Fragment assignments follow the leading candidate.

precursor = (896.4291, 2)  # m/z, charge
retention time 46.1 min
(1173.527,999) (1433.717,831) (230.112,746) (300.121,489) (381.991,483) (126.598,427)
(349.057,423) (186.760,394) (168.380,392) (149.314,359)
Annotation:
| m/z | ion |
|---|---|
| 1173.527 | y10 |
| 1433.717 | y12 |
| 230.112 | b2 |
Peptide candidates:
1. TQEFLNEESINTNPR - 0.60
Neutral mass: 1790.844 Da

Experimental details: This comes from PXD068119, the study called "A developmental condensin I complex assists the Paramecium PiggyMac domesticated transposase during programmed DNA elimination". The sample was obtained from Paramecium tetraurelia. Digestion of the proteins employed trypsin. Mass spectrometer used: timsTOF Pro 2.